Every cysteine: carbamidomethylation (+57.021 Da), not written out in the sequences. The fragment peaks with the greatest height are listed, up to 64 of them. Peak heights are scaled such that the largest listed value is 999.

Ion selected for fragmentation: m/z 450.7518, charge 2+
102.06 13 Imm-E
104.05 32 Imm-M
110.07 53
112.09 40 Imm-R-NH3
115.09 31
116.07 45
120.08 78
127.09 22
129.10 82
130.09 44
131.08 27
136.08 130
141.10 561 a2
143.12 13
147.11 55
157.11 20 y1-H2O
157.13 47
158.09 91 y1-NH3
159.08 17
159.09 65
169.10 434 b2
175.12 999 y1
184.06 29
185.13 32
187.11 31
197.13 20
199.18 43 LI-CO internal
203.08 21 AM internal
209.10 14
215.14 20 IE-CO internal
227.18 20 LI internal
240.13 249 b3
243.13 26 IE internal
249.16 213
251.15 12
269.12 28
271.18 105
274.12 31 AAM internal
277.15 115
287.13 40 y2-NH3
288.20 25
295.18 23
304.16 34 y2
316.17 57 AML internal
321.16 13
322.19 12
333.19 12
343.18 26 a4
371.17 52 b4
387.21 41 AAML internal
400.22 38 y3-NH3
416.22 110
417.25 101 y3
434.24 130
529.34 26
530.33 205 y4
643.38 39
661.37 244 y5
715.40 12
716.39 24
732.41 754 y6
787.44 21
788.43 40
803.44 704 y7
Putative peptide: PAAMLIER
Reliability: firm
Also possible: n/a
Elemental formula: C39H69N11O11S; Calculated mass: 899.4899 Da; Protein match: Laminin subunit beta-1 (LAMB1, P07942); Organism: Homo sapiens; Measured neutral mass: 899.489 Da; Residues the ladder does not order: none

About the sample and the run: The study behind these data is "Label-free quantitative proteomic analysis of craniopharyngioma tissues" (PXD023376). The sample derives from Homo sapiens. The peptides result from digestion with trypsin. Data were collected with HCD fragmentation on Q Exactive Plus.